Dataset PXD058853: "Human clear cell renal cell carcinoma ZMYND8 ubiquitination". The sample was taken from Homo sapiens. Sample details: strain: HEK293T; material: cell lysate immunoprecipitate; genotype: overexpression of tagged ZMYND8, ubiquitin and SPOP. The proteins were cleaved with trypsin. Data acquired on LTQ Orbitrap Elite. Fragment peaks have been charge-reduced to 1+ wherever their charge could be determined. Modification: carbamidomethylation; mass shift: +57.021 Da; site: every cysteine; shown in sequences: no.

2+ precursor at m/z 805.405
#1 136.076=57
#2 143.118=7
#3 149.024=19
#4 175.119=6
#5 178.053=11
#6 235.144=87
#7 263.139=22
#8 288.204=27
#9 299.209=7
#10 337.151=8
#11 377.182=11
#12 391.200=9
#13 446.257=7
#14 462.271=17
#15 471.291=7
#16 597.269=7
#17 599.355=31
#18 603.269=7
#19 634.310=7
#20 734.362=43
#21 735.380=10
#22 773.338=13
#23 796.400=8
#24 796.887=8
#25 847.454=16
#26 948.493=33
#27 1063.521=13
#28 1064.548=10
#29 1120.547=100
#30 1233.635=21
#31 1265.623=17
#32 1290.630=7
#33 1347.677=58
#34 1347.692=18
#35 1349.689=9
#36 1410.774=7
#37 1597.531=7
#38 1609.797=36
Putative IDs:
1. YVGGLGDTITETDLR: 0.99
PTMs: none | Calculated mass: 1608.7995 Da | Explained intensity: 69% | Bonds covered: 9 of 14 | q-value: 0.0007 | Protein match: Pre-mRNA-splicing factor RBM22 (RBM22, Q9NW64) | Organism: Homo sapiens | Observed mass: 1608.795 Da | Cleavage: one end was not made by the enzyme | Order not shown by the fragments: Y1-V2, T10-D13
Interpreted peaks:
#1 136.076=57 imm. Y
#2 143.118=7 unknown
#3 149.024=19 unknown
#4 175.119=6 y1
#5 178.053=11 unknown
#6 235.144=87 a2
#7 263.139=22 b2
#8 288.204=27 y2
#9 299.209=7 unknown
#10 337.151=8 unknown
#11 377.182=11 b4
#12 391.200=9 unknown
#13 446.257=7 unknown
#14 462.271=17 unknown
#15 471.291=7 unknown
#16 597.269=7 unknown
#17 599.355=31 unknown
#18 603.269=7 unknown
#19 634.310=7 unknown
#20 734.362=43 y6
#21 735.380=10 unknown
#22 773.338=13 unknown
#23 796.400=8 parent-H2O²⁺
#24 796.887=8 parent-NH3²⁺
#25 847.454=16 y7
#26 948.493=33 y8
#27 1063.521=13 y9
#28 1064.548=10 unknown
#29 1120.547=100 y10
#30 1233.635=21 y11
#31 1265.623=17 unknown
#32 1290.630=7 unknown
#33 1347.677=58 y13
#34 1347.692=18 unknown
#35 1349.689=9 unknown
#36 1410.774=7 unknown
#37 1597.531=7 unknown
#38 1609.797=36 parent